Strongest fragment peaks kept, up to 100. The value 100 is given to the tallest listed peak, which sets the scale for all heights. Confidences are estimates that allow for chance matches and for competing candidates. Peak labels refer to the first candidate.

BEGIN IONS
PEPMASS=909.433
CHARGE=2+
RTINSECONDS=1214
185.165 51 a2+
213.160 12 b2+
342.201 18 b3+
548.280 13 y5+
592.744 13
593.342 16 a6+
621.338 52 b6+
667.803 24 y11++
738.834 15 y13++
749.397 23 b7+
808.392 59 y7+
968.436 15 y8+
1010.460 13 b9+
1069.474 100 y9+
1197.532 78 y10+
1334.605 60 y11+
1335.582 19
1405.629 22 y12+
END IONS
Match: LVEAAHQTC(+57.02)PYSNATR, high, 99%
Formula: C76H120N24O26S
Bonds covered: 9 of 15
Source protein: OsmC family protein (Pden_1067, A1B0Y2)
Observed mass: 1816.851 Da
Residues the ladder does not order: L1-V2, P10-Y11, S12-R16

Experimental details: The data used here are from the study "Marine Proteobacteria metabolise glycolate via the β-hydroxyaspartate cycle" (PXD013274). Biological source: Paracoccus denitrificans PD1222. The study asks how marine Proteobacteria assimilate glyoxylate derived from glycolate, and proposes the β-hydroxyaspartate cycle. The proteome of Paracoccus denitrificans grown on glycolate was compared with growth on succinate, with four replicate cultures per carbon source. Sample details: strain: PD1222; material: cells; time: mid-exponential phase; extract: SDS lysate, tryptic peptides (SP3). Proteolysis: trypsin. Measurements were performed with Q Exactive as the instrument.